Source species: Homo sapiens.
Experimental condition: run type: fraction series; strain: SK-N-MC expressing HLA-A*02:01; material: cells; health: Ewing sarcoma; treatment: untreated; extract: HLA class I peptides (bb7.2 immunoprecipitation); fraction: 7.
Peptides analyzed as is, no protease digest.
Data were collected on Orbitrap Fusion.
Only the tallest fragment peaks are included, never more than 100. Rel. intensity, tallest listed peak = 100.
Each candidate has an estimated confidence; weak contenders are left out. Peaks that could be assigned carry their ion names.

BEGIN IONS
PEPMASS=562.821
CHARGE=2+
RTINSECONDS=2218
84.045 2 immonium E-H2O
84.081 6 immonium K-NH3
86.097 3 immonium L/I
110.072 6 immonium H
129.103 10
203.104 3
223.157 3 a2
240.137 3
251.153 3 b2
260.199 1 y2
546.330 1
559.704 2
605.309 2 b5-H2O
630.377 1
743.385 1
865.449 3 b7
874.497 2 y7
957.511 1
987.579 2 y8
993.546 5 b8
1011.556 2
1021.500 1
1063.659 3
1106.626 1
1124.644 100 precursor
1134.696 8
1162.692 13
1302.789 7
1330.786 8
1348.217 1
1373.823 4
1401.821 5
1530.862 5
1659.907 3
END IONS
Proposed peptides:
- HLDKEIEKL (prob. 85%)
- HLNARWSKL (prob. 5%)
More than one sequence is compatible with the scan.
Modifications: none; Elemental formula: C50H85N13O16; Source protein: p53 and DNA damage-regulated protein 1 (PDRG1, Q9NUG6); Species: Homo sapiens; Residues the ladder does not order: D3-E7